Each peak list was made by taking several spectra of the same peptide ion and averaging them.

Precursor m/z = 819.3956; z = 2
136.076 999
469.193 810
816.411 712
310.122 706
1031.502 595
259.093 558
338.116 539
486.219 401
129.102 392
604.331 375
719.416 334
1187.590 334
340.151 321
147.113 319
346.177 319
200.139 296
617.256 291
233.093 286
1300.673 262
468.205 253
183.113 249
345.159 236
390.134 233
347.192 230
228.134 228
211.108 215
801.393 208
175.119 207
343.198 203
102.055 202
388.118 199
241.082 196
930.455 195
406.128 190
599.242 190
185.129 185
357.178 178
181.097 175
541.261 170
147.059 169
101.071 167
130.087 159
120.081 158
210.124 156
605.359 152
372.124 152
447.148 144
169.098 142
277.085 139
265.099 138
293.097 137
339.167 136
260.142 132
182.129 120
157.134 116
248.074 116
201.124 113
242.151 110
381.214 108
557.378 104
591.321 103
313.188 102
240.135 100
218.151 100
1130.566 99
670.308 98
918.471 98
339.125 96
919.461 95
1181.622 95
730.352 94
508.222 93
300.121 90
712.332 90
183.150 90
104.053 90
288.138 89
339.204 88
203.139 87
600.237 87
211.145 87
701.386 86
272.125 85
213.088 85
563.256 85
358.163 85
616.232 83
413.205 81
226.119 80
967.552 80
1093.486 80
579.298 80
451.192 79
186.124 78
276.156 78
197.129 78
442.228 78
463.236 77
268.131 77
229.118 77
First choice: YC[+71.0371]LGVTNPDSGIAEK
Estimated confidence: firm
Modifications: propionamide on C2
Molecular formula: C70H112N18O25S
Calculated mass: 1636.7767 Da
Source protein: GMP/IMP nucleotidase YrfG (yrfG, P64636)
Peak assignments: [(147.113, "y1"), (276.156, "y2"), (347.192, "y3"), (604.331, "y6"), (816.411, "y8"), (930.455, "y9"), (1031.502, "y10"), (1130.566, "y11"), (1187.590, "y12"), (1300.673, "y13"), (338.116, "b2"), (508.222, "b4"), (129.102, "y1-H2O"), (130.087, "y1-NH3"), (310.122, "a2"), (242.151, "internal GIA"), (300.121, "internal PDS"), (345.159, "internal C[+71.0371]LG"), (541.261, "internal PDSGIA"), (102.055, "imm. E"), (136.076, "imm. Y"), (339.125, "b2 iso1")]

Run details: This one is from Escherichia coli. Acquired with HCD fragmentation.